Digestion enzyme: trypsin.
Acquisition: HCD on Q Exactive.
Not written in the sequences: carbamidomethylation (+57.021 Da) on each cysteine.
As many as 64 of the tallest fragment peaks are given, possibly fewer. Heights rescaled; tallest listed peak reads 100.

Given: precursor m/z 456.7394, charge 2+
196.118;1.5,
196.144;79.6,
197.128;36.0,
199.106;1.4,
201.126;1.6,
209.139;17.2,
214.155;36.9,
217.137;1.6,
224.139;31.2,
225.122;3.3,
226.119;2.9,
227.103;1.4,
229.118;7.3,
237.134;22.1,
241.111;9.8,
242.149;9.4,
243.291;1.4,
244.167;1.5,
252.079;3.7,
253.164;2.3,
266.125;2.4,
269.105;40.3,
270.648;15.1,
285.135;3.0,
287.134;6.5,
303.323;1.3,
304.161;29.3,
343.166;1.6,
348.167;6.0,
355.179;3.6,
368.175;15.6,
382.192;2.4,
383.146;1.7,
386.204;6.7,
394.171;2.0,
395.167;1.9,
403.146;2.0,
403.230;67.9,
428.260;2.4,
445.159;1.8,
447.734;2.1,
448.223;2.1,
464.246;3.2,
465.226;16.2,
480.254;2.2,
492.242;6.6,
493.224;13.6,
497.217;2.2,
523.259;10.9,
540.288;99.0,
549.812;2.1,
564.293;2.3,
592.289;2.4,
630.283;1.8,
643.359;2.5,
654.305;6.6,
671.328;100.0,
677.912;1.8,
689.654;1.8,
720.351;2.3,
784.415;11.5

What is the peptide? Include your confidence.
QLMHVER
Probability correct: 0.99

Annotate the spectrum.
671.328: y(5)
540.288: y(4)
403.230: y(3)
269.105: int. MH
214.155: a(2)
224.139: b(2)-H2O
304.161: y(2)
237.134: int. HV
209.139: int. HV-CO
368.175: int. MHV
270.648: y(4)^2
493.224: b(4)-NH3
784.415: y(6)
523.259: y(4)-NH3
241.111: int. MH-CO
242.149: b(2)
229.118: int. VE
386.204: y(3)-NH3
492.242: b(4)-H2O
654.305: y(5)-NH3
287.134: y(2)-NH3
355.179: b(3)-H2O
225.122: b(2)-NH3
592.289: b(5)-NH3
382.192: int. LMH
720.351: b(6)-H2O
497.217: int. MHVE
447.734: prec-H2O^2
448.223: prec-NH3^2

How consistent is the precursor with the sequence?
Theory gives m/z 456.7396; the error is then -0.5 ppm.